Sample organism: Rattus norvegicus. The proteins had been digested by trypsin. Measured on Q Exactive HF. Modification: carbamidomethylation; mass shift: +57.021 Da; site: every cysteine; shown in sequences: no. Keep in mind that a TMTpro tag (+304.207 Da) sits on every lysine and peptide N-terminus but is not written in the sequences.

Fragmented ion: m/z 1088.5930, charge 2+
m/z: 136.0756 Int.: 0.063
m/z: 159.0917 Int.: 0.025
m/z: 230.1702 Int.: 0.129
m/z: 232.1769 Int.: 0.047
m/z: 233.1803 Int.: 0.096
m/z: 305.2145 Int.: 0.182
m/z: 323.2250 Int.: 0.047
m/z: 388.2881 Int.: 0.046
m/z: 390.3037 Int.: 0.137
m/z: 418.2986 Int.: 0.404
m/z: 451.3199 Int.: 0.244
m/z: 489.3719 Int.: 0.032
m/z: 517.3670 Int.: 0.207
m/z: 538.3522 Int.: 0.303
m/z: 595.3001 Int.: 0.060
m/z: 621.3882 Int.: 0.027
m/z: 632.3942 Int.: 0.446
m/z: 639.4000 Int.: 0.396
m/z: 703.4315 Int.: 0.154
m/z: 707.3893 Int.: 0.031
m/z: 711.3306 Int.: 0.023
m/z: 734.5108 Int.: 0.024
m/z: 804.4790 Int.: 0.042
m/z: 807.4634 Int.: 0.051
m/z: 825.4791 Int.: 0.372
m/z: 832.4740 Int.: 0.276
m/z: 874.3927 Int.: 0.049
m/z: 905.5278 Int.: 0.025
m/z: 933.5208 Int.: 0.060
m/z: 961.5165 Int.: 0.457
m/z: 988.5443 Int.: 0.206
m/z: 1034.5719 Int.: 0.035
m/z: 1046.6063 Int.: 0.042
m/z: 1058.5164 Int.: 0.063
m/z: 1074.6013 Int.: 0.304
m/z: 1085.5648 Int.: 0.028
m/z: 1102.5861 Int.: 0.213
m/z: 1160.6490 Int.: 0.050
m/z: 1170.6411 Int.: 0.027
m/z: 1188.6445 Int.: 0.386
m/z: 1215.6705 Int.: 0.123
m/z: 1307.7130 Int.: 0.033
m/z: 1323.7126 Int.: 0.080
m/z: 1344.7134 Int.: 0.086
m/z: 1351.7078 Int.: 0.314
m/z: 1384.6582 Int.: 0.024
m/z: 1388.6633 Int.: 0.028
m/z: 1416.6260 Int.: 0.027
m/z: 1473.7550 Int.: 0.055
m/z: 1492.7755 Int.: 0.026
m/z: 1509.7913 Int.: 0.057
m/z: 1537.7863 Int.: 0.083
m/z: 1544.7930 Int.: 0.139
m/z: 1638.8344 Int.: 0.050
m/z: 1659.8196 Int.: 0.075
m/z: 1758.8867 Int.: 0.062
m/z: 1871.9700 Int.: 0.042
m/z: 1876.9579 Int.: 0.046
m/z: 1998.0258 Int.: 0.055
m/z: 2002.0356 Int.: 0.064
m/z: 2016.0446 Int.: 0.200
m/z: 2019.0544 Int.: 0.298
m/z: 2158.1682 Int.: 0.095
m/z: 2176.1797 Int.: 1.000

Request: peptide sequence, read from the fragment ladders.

Precursor: m/z 1088.5930; charge: 2+; neutral mass: 2175.171 Da.

y series, C-terminal residue first, counted from water plus a proton (19.018):
y1 451.3199: +432.3021 = K(+304.21)
y2 538.3522: +87.0323 = S
y3 639.4000: +101.0478 = T
y4 825.4791: +186.0791 = W
y5 988.5443: +163.0652 = Y
y6 1102.5861: +114.0418 = N
y7 1215.6705: +113.0844 = L/I
y8 1344.7134: +129.0429 = E
y9 1473.7550: +129.0416 = E
y10 1544.7930: +71.0380 = A
y11 1659.8196: +115.0266 = D
y12 1758.8867: +99.0671 = V
Delta mass, final y ion to intact peptide (MH+): 417.29 = L/I with the terminal +304.21

From a start of one proton (1.007), the b ions read from the N-terminal end:
b1 418.2986: +417.2913 = L/I with the terminal +304.21
b2 517.3670: +99.0684 = V
b3 632.3942: +115.0272 = D
b4 703.4315: +71.0373 = A
b5 832.4740: +129.0425 = E
b6 961.5165: +129.0425 = E
b7 1074.6013: +113.0848 = L/I
b8 1188.6445: +114.0432 = N
b9 1351.7078: +163.0633 = Y
b10 1537.7863: +186.0785 = W
b11 1638.8344: +101.0481 = T
Gap between the last b ion and the whole peptide (MH+, less water): 519.33 = a gap that could be K(+304.21) + S

Match: LVDAEELNYWTSK, calculated mass 2175.171 Da. The steps do not tell L from I, so the letters chosen there are not shown by the ladders.

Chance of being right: 0.99
Matched peaks: imm(Y) (136.0756) | imm(W) (159.0917) | intact tag (305.2145) | a1 (390.3037) | b1 (418.2986) | y1 (451.3199) | a2 (489.3719) | b2 (517.3670) | y2 (538.3522) | y3-18 (621.3882) | b3 (632.3942) | y3 (639.4000) | b4 (703.4315) | a5 (804.4790) | y4-18 (807.4634) | y4 (825.4791) | b5 (832.4740) | a6 (933.5208) | b6 (961.5165) | y5 (988.5443) | a7 (1046.6063) | b7 (1074.6013) | y6-17 (1085.5648) | y6 (1102.5861) | a8 (1160.6490) | b8-18 (1170.6411) | b8 (1188.6445) | y7 (1215.6705) | a9 (1323.7126) | y8 (1344.7134) | b9 (1351.7078) | y9 (1473.7550) | a10 (1509.7913) | b10 (1537.7863) | y10 (1544.7930) | b11 (1638.8344) | y11 (1659.8196) | y12 (1758.8867) | precursor (2176.1797)